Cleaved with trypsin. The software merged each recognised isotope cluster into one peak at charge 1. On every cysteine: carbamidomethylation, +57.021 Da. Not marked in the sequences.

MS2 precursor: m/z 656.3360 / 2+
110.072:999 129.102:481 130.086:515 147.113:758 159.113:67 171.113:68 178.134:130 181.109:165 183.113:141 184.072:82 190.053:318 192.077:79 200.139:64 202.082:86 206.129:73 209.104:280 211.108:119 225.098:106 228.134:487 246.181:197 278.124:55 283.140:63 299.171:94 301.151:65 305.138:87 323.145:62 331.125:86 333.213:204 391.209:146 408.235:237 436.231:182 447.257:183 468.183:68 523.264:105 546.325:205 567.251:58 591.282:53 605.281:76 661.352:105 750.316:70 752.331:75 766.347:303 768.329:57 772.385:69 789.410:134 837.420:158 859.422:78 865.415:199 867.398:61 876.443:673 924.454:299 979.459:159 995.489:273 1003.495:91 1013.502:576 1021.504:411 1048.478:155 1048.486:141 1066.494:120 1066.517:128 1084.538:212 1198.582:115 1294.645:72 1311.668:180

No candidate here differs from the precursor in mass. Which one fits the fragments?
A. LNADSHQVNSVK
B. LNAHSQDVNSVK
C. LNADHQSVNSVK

B - LNAHSQDVNSVK. Count of matched b and y ions: 14 for A, 19 for B and 14 for C.

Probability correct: 0.99
Fragment assignments: 110.072 = Imm-H | 147.113 = y(1) | 876.443 = y(8) | 1013.502 = y(9) | 130.086 = y(1)-NH3 | 228.134 = b(2) | 129.102 = y(1)-H2O | 766.347 = b(7) | 209.104 = int. AH | 995.489 = y(9)-H2O | 408.235 = a(4) | 1084.538 = y(10) | 546.325 = y(5) | 333.213 = y(3) | 865.415 = b(8) | 246.181 = y(2) | 447.257 = y(4) | 436.231 = b(4) | 1311.668 = parent | 181.109 = int. AH-CO | 979.459 = b(9) | 837.420 = a(8) | 1048.478 = b(10)-H2O | 789.410 = y(7) | 1066.494 = b(10) | 211.108 = b(2)-NH3 | 1198.582 = y(11) | 225.098 = int. HS | 523.264 = b(5) | 661.352 = y(6) | 299.171 = b(3) | 331.125 = int. SQD | 202.082 = int. NS | 184.072 = int. NS-H2O | 859.422 = y(8)-NH3 | 772.385 = y(7)-NH3 | 468.183 = int. HSQD | 301.151 = int. VNS | 200.139 = a(2) | 283.140 = int. VNS-H2O | 323.145 = int. NAH | 591.282 = y(11)-NH3 2+